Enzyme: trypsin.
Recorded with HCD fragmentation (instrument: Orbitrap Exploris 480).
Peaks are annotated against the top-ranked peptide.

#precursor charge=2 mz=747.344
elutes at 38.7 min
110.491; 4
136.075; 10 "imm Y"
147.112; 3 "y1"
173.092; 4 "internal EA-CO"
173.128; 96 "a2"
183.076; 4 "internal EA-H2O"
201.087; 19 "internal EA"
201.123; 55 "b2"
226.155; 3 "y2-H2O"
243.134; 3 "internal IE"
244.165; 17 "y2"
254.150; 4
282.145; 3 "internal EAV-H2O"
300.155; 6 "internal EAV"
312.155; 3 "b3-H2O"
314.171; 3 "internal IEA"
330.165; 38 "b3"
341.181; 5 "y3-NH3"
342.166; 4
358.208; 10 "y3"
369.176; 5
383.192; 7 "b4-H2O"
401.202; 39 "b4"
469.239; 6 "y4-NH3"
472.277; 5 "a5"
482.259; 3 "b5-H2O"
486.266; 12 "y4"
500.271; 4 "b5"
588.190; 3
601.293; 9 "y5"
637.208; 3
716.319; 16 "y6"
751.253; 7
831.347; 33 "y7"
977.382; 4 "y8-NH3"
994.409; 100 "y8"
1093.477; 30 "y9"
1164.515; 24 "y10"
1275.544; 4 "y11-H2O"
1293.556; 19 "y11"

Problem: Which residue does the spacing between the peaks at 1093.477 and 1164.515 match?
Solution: Measured gap 71.038 versus residue mass 71.037: a match to alanine (A).

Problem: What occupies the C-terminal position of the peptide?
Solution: K, that is, lysine.

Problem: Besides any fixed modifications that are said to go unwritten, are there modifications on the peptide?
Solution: None to report.

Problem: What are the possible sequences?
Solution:
1. SIEAVYDDDQNPK	99%

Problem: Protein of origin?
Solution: Jacalin-type lectin domain-containing protein (HID58_021552, A0ABQ8CWR9, Brassica napus), residues 96 to 108 (shared; other genes: 2).

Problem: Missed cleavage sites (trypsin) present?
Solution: Zero.

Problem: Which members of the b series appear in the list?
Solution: b2, b3, b4 and b5.